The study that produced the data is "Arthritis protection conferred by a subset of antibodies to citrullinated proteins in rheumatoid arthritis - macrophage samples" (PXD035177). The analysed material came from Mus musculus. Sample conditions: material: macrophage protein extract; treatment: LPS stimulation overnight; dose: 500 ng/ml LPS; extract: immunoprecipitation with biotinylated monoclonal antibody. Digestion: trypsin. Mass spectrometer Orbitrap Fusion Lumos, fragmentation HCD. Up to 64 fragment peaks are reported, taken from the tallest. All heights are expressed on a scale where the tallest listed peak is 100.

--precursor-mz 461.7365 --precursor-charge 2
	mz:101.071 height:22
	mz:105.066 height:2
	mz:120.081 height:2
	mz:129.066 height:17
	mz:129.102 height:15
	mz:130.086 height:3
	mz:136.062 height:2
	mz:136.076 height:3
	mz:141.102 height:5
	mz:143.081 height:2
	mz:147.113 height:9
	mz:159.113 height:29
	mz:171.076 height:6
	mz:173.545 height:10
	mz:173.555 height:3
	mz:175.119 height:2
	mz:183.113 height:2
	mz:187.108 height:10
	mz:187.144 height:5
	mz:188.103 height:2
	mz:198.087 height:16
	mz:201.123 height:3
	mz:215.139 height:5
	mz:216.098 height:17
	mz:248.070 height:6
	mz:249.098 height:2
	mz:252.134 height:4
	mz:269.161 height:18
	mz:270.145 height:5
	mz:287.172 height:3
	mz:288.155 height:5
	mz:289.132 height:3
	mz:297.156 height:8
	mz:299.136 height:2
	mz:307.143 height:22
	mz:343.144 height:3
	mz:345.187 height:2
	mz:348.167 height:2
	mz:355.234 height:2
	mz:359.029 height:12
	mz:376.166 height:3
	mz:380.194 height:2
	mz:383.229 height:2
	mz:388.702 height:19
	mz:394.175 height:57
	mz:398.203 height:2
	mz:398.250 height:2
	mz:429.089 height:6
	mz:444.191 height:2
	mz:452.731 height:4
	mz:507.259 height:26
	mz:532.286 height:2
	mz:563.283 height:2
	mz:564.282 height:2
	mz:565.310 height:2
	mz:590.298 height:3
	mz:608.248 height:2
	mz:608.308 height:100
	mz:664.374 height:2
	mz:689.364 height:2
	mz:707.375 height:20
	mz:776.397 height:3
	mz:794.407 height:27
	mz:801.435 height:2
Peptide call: GASVTLSC(+57.02)K
Probability: 99%
Molecular formula: C37H67N11O14S
Monoisotopic mass: 921.4590 Da
Error: -0.6 ppm
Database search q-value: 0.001
Identified fragments: 101.07 -> a2 | 129.07 -> b2 | 129.10 -> y1-H2O | 130.09 -> y1-NH3 | 147.11 -> y1 | 159.11 -> internal SV-CO | 183.11 -> internal VT-H2O | 187.11 -> internal SV | 187.14 -> internal TL-CO | 188.10 -> a3 | 198.09 -> b3-H2O | 201.12 -> internal VT | 215.14 -> internal TL | 216.10 -> b3 | 248.07 -> internal SC(+57.02) | 270.15 -> internal SVT-H2O | 288.16 -> internal SVT | 289.13 -> y2-H2O | 297.16 -> b4-H2O | 307.14 -> y2 | 345.19 -> y6-H2O++ | 376.17 -> y3-H2O | 388.70 -> y7-H2O++ | 394.18 -> y3 | 398.20 -> b5-H2O | 452.73 -> parent-H2O++ | 507.26 -> y4 | 590.30 -> y5-H2O | 608.31 -> y5 | 689.36 -> y6-H2O | 707.38 -> y6 | 776.40 -> y7-H2O | 794.41 -> y7